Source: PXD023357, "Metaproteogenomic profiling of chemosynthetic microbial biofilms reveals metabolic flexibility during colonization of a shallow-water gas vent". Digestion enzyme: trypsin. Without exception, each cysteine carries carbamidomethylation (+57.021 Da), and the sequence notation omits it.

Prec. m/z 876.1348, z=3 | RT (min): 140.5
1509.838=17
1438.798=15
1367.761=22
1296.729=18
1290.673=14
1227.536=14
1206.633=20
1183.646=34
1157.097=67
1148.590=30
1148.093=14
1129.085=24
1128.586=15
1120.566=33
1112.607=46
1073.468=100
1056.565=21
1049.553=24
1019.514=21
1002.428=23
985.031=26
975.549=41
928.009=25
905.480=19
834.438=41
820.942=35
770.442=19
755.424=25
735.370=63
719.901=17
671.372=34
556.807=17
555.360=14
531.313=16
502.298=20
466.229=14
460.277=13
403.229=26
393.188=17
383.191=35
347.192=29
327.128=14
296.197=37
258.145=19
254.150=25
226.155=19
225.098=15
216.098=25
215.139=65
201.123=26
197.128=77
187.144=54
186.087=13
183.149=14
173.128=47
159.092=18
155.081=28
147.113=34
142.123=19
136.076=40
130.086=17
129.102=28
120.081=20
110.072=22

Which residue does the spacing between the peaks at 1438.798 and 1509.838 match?
It works out to 71.040, which fits alanine (A) (residue mass 71.037).

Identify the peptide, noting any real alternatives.
ITVGGTENTLMAAALAHGTTTIVNAAK (0.99)

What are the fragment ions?
immonium H (110.072), y1-H2O (129.102), y1-NH3 (130.086), y1 (147.113), internal-NA (186.087), a2 (187.144), b2-H2O (197.128), y2-NH3 (201.123), b2 (215.139), internal-NT (216.098), internal-TVG (258.145), b3-H2O (296.197), y4 (403.229), y5 (502.298), y11++ (556.807), y15++ (719.901), y16++ (755.424), y17++ (820.942), y19++ (928.009), y10 (975.549), y20++ (985.031), y21++ (1049.553), y11 (1112.607), y23++ (1128.586), y23++ isotope (1129.085), y24-H2O++ (1148.093), y24-NH3++ (1148.590), y24++ (1157.097), y12 (1183.646), y25++ (1206.633), y13 (1296.729), y14 (1367.761), y15 (1438.798), y16 (1509.838)
Further peaks fit a co-eluting peptide: TPGHPEYGYAPGVETTTGPLGQGITNAVGM[Oxidation]AIAEK/4 at m/z 875.93, with y3 (347.192), b4 (393.188), y4 (460.277), y5 (531.313), y7 (735.370), y8 (834.438), y9 (905.480), b9 (1002.428), y10 (1019.514), b10 (1073.468), y11 (1120.566), b12 (1227.536), y13 (1290.673)